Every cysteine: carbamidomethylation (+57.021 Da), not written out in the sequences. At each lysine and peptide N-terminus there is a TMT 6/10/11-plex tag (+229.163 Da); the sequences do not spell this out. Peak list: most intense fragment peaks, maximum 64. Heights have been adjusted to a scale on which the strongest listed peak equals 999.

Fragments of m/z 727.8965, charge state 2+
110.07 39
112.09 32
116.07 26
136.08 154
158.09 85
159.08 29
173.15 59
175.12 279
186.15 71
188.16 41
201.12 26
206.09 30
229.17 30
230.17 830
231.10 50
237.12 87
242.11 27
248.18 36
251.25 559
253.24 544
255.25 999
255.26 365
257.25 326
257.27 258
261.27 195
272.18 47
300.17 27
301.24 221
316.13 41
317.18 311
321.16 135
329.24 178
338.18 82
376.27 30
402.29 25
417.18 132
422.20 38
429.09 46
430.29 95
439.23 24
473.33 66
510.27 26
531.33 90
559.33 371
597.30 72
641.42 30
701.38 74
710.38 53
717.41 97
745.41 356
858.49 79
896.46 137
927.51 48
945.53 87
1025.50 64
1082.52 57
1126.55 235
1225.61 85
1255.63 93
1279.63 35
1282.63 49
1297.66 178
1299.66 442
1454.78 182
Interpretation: VTEWISATYR (0.99)
Modifications: only the fixed ones
Error: +1.1 ppm
Bonds covered: 9 of 9
Neutral mass: 1453.778 Da
Fragment annotation: 112.09 [imm. R-NH3], 136.08 [imm. Y], 158.09 [y1-NH3], 175.12 [y1], 230.17 [tag ion], 301.24 [a1], 321.16 [y2-NH3], 329.24 [b1], 338.18 [y2], 402.29 [a2], 417.18 [internal TEW], 422.20 [y3-NH3], 430.29 [b2], 439.23 [y3], 510.27 [y4], 531.33 [a3], 559.33 [b3], 597.30 [y5], 710.38 [y6], 717.41 [a4], 745.41 [b4], 858.49 [b5], 896.46 [y7], 927.51 [b6-H2O], 945.53 [b6], 1025.50 [y8], 1126.55 [y9], 1454.78 [prec]

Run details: Sample source (organism): Cyprinodon variegatus. Conditions of this sample: run type: fraction series; material: liver; sex: male; TMT mix: 5 ethinyl estradiol 100 ng/L pools and 5 solvent control (DMSO) pools; time: 7 days exposure. Proteolytic enzyme: trypsin. What were the spectra measured on? LTQ Orbitrap Elite.